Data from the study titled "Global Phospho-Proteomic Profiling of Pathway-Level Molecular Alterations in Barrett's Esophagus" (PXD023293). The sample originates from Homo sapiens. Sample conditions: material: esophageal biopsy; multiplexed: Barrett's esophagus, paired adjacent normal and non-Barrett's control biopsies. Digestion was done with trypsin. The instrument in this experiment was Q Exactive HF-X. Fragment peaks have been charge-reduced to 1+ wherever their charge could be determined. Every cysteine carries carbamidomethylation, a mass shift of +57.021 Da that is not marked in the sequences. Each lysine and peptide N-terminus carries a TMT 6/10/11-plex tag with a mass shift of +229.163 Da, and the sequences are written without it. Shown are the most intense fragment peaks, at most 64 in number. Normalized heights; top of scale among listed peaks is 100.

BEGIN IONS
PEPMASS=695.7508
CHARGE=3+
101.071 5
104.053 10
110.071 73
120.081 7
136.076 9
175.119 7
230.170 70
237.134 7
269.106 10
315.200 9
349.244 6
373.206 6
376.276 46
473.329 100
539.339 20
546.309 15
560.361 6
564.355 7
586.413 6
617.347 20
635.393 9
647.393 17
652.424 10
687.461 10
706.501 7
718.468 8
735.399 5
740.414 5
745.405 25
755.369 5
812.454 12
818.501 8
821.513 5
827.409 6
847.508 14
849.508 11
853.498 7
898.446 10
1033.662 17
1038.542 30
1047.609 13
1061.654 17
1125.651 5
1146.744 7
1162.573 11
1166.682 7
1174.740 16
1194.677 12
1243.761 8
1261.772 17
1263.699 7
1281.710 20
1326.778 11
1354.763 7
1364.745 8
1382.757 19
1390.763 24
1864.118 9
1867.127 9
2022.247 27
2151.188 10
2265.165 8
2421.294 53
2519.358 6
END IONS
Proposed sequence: FKM[+15.9949]PFLSISSPK (99%)
Theoretical neutral mass: 2084.2313 Da; Precursor error: -0.3 ppm; Backbone bonds with an ion: 6 of 11; Protein's organism: Homo sapiens; Measured neutral mass: 2084.231 Da; Order not shown by the fragments: F1-F5, S7-I8
Peak annotations: 104.053 is immonium M, 120.081 is immonium F, 230.170 is cleaved tag, 349.244 is a1, 376.276 is y1, 473.329 is y2, 560.361 is y3, 647.393 is y4, 706.501 is a2, 847.508 is y6, 1061.654 is b5-CH4SO, 1125.651 is b5, 1174.740 is b6-CH4SO, 1261.772 is b7-CH4SO